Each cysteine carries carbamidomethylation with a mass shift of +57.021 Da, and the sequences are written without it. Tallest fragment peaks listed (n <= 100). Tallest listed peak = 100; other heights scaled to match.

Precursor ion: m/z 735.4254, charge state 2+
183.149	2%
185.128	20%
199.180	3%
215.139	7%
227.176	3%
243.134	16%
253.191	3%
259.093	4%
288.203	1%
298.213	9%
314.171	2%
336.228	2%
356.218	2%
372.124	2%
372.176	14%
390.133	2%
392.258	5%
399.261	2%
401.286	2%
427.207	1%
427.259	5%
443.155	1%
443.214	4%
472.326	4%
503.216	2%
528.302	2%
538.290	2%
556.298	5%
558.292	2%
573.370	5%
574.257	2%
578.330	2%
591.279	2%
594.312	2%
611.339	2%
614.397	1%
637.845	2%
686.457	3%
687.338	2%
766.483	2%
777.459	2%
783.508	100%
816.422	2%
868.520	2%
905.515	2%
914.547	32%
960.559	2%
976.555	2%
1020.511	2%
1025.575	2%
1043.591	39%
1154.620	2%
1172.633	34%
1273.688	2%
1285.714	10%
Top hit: ALLQ(deam)EMPLTALLR
Certainty: 0.99
Mods: deamidation on Q4
Theoretical neutral mass: 1468.8323 Da
Cleavages seen: 10 of 12
Protein: RNA-binding protein RO60 (RO60, P10155)
Position in protein: 271-283
Neutral mass: 1468.836 Da
Order taken from the database: A1-L2, L12-R13
Assigned peaks:
| m/z | ion |
|---|---|
| 185.128 | b2 |
| 199.180 | int. LL-CO |
| 215.139 | int. LT |
| 227.176 | int. LL |
| 243.134 | int. LQ(deam) |
| 259.093 | int. Q(deam)E |
| 288.203 | y2 |
| 298.213 | b3 |
| 356.218 | int. LLQ(deam) |
| 372.124 | int. Q(deam)EM-H2O |
| 372.176 | int. LQ(deam)E |
| 390.133 | int. Q(deam)EM |
| 392.258 | y7++ |
| 399.261 | a4 |
| 401.286 | y3 |
| 427.259 | b4 |
| 472.326 | y4 |
| 503.216 | int. LQ(deam)EM |
| 528.302 | a5 |
| 538.290 | b5-H2O |
| 556.298 | b5 |
| 573.370 | y5 |
| 686.457 | y6 |
| 687.338 | b6 |
| 766.483 | y7-NH3 |
| 783.508 | y7 |
| 914.547 | y8 |
| 1025.575 | y9-H2O |
| 1043.591 | y9 |
| 1154.620 | y10-H2O |
| 1172.633 | y10 |
| 1285.714 | y11 |

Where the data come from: The material is from Homo sapiens. The sample: run type: fraction series; material: cell lysate tryptic digest; method: 2D SCX-RP UHPLC-MS/MS, long gradients; fraction: SCX 20 mM salt step. The proteins were cleaved with trypsin. The experiment used HCD for fragmentation.